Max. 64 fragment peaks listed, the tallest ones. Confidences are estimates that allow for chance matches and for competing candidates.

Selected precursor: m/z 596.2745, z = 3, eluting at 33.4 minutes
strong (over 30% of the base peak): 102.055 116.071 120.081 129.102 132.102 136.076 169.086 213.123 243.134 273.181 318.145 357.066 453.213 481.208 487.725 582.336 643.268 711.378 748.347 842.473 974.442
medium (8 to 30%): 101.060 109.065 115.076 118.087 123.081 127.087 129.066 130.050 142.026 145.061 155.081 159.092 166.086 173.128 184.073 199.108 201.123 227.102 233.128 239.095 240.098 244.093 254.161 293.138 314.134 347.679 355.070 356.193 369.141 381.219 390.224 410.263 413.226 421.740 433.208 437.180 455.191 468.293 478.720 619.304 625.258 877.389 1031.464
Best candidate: QQEEQLGPEESREEV (confidence 0.99)
Modified residues: none
Monoisotopic mass: 1785.8017 Da
Error: -0.0 ppm
Share of listed intensity explained: 21%
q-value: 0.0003
From protein: Secretogranin-1 (Chgb, P16014)
Residues the ladder does not order: Q1-Q5, S11-E14
Fragment annotation:
- immonium E, 102.06
- y1, 118.09
- b2-NH3, 240.10
- b3-NH3, 369.14
- y8-H2O++, 478.72
- y8++, 487.73
- y5, 619.30
- b5-H2O, 625.26
- b5, 643.27
- y6, 748.35
- y7, 877.39
- y8, 974.44
- y9, 1031.46

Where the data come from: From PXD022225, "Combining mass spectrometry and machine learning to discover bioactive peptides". Origin (species): Mus musculus. Conditions of this sample: material: brain; strain: C57BL/KS; genotype: Lepr db/+; health: lean control; time: age 15 weeks. Prep note: protease digestion skipped. Fragmentation | HCD.